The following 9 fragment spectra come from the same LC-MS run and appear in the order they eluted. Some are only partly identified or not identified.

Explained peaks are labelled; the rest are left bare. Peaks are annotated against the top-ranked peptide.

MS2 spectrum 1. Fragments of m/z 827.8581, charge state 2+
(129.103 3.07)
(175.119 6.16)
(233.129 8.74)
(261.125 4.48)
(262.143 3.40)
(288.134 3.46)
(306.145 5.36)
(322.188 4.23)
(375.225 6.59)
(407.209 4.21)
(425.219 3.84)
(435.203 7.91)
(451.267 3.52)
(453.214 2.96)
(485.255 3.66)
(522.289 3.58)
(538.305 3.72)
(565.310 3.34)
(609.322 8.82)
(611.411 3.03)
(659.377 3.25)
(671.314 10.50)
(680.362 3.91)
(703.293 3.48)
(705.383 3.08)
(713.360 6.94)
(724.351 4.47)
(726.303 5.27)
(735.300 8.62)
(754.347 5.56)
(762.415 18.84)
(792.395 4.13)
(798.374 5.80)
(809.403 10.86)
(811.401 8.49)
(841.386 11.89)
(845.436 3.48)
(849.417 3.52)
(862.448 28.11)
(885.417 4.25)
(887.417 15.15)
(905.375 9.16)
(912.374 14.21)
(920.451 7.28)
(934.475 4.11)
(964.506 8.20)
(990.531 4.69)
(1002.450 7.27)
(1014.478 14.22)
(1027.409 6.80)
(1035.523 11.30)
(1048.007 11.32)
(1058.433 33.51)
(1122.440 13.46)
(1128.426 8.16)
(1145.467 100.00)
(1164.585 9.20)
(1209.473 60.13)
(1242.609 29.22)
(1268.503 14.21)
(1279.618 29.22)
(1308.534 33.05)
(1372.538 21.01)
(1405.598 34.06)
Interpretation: not identified
Precursor neutral mass: 1653.702 Da

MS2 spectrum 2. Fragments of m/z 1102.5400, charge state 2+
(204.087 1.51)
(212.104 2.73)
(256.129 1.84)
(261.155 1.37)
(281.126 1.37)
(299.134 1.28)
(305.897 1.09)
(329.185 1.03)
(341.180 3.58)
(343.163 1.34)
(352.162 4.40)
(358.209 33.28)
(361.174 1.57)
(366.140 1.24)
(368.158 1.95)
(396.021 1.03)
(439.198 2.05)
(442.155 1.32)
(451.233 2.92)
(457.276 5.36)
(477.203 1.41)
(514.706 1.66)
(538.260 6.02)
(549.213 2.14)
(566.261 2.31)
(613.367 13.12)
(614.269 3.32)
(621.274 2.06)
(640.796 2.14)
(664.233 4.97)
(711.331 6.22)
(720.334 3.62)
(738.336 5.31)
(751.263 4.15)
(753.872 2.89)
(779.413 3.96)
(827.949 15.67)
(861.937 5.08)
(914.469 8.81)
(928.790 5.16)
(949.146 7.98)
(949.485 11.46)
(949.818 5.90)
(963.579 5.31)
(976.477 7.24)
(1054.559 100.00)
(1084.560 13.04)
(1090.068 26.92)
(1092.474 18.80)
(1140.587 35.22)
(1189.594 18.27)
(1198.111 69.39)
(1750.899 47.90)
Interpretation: unidentified
Precursor neutral mass: 2203.065 Da

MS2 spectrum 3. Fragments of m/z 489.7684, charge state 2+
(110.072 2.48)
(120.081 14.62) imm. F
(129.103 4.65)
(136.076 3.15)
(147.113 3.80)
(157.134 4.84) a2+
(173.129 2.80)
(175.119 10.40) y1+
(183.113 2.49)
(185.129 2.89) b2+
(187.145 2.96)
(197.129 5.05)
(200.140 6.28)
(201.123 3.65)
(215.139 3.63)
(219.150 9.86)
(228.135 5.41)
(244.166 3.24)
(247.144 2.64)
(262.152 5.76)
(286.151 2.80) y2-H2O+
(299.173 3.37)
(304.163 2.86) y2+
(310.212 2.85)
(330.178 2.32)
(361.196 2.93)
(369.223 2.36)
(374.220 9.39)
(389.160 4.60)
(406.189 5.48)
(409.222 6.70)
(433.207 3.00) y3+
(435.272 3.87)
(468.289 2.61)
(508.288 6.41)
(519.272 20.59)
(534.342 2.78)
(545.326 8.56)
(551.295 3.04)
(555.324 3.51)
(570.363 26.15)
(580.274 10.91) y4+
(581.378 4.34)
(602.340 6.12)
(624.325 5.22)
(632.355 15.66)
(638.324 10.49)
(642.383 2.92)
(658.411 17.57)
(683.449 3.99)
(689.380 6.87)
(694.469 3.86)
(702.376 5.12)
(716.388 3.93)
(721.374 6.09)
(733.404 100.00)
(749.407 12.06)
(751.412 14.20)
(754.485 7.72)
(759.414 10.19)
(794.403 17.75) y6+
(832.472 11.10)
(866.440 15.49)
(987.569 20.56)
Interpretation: ALTLFEER
Posterior probability: 75%
Next best: another sequence or form (25%)
Precursor neutral mass: 977.522 Da
Probable co-eluting peptide: FVTLLC(cam)AR (2+, m/z 490.27): b2+ 247.144, y3+ 406.189, y4+ 519.272, y5+ 632.355, y6+ 733.404, y7+ 832.472

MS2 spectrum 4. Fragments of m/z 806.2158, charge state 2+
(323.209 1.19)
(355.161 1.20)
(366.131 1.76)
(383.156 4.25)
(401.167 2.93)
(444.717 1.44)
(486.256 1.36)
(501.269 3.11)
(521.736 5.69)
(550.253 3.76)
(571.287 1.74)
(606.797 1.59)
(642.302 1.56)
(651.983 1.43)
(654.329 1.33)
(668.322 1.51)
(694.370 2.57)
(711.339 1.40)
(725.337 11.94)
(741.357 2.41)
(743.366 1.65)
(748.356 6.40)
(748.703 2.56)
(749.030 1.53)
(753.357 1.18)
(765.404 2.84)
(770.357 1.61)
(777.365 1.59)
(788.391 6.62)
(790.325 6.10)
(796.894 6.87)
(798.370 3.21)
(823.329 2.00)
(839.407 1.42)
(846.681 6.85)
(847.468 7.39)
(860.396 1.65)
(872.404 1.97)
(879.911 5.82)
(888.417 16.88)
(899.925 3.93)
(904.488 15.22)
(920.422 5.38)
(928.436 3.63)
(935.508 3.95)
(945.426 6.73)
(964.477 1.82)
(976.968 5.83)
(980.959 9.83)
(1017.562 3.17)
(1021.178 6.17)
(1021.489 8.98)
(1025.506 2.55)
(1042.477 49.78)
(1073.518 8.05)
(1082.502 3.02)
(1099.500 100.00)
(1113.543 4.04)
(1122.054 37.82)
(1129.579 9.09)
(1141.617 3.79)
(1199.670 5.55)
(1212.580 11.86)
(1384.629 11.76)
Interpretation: unassigned
Precursor neutral mass: 1610.417 Da

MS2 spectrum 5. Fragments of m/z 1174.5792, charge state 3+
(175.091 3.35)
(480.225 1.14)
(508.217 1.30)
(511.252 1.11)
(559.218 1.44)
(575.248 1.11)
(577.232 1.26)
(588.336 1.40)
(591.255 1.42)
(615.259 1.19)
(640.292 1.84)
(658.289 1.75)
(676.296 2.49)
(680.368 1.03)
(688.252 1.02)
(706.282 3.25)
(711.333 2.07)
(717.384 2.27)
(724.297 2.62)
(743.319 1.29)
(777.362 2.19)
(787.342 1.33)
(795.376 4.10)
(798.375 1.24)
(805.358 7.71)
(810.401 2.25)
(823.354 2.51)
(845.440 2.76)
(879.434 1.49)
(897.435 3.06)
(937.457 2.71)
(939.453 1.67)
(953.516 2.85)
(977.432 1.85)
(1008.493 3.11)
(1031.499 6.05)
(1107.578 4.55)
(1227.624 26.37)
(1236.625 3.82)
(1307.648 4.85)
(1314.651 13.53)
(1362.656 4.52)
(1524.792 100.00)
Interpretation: no confident match
Precursor neutral mass: 3520.716 Da

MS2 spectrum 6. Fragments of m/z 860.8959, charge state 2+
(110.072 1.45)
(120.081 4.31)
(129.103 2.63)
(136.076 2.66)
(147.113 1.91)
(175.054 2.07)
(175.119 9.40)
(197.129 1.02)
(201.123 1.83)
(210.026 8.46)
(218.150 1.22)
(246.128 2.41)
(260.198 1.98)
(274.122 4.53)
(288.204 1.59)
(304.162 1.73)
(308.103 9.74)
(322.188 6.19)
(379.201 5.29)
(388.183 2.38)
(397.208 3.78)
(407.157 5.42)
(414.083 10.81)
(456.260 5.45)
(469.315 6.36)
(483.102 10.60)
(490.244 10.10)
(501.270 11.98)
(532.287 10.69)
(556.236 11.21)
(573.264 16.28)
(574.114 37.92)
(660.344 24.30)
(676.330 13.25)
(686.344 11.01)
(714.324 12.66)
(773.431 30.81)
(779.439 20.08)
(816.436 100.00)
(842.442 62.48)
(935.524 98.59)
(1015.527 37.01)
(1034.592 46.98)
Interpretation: no reliable match
Precursor neutral mass: 1719.777 Da

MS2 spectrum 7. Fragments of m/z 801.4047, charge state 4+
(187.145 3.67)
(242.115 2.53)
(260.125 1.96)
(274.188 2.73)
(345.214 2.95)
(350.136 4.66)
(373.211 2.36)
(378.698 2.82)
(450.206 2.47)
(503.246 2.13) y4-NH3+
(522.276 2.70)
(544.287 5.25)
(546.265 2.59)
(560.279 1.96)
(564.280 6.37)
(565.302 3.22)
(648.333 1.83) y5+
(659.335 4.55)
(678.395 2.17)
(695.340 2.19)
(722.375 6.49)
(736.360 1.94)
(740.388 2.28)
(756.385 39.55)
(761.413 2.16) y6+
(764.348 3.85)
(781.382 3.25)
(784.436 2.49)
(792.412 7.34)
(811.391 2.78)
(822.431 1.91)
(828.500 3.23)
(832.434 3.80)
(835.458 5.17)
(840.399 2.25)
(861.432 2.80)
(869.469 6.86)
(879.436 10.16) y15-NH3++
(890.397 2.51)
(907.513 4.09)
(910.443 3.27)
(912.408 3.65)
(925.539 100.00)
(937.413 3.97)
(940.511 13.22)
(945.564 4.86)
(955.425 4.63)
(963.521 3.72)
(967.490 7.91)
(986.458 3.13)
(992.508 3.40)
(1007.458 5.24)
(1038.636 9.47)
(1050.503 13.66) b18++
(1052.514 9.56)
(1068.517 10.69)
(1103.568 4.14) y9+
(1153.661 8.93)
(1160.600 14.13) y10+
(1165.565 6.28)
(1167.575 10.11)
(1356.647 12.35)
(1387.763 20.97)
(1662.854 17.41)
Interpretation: RLYNANIM(ox)DHIADKLEEGLNDIQEMIK
Posterior probability: 50%
Next best: another sequence or form (50%)
Precursor neutral mass: 3201.590 Da

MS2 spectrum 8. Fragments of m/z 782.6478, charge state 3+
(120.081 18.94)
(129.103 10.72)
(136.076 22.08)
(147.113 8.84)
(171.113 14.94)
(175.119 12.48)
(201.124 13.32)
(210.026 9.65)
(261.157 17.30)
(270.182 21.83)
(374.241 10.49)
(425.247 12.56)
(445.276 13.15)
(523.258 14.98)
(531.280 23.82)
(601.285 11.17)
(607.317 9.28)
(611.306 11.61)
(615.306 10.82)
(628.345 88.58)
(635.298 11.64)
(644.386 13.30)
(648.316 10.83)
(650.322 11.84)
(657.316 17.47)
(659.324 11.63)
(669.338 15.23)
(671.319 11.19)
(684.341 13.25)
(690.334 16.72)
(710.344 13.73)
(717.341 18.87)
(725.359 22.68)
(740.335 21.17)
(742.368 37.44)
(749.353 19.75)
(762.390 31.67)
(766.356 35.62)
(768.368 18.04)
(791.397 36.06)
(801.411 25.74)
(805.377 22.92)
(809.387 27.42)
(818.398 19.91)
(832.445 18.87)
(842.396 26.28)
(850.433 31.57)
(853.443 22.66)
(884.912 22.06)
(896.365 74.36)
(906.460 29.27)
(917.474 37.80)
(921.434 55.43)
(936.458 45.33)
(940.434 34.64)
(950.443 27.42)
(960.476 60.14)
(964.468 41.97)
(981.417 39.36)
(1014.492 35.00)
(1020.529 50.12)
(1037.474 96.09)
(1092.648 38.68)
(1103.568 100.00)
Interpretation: not identified
Precursor neutral mass: 2344.922 Da

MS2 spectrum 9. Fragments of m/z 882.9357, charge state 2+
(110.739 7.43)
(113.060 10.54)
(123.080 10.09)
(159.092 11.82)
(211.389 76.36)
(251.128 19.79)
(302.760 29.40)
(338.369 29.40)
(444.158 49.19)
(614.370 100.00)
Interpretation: unknown
Precursor neutral mass: 1763.857 Da

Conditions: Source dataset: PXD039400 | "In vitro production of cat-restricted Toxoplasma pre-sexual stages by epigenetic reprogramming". Organisms in this study: Homo sapiens and Toxoplasma gondii RH. Sample conditions: strain: RH AP2XII-1 mAID / AP2XI-2 mAID; material: infected human foreskin fibroblast cells; genotype: AP2XII-1 and AP2XI-2 conditional double knockdown (auxin-inducible degron); treatment: indole-3-acetic acid (AP2 depletion); time: 48 h; medium: DMEM with 10% fetal bovine serum. The peptides result from digestion with trypsin. The instrument in this experiment was Q Exactive HF.